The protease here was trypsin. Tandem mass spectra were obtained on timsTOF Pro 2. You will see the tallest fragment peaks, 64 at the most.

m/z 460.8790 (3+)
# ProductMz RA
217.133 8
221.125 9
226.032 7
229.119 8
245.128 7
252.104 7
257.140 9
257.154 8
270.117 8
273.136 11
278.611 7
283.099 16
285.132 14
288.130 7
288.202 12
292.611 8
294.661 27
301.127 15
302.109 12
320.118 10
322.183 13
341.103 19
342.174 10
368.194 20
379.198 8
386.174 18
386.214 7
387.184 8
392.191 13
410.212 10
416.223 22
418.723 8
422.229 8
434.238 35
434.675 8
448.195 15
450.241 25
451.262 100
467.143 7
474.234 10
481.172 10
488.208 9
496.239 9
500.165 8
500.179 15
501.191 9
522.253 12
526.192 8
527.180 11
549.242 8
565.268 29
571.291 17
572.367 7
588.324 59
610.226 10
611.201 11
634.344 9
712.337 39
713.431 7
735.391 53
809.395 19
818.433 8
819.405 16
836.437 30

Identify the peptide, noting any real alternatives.
QDDWTFHYLR [very high]

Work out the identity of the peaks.
288.202 -> y2 | 451.262 -> y3 | 588.324 -> y4 | 294.661 -> y4^2 | 735.391 -> y5 | 368.194 -> y5^2 | 836.437 -> y6 | 418.723 -> y6^2 | 434.238 -> y3-NH3 | 571.291 -> y4-NH3 | 818.433 -> y6-H2O | 819.405 -> y6-NH3 | 410.212 -> y6-NH3^2 | 341.103 -> b3-H2O | 527.180 -> b4-H2O | 257.140 -> internal FH-CO | 273.136 -> internal HY-CO | 285.132 -> internal FH | 288.130 -> internal WT | 301.127 -> internal HY | 448.195 -> internal FHY | 549.242 -> internal TFHY
Probable second peptide in the scan: LPFDQFR, charge 2, m/z 461.74; its peaks: 322.183 -> y2 | 450.241 -> y3 | 565.268 -> y4 | 712.337 -> y5 | 809.395 -> y6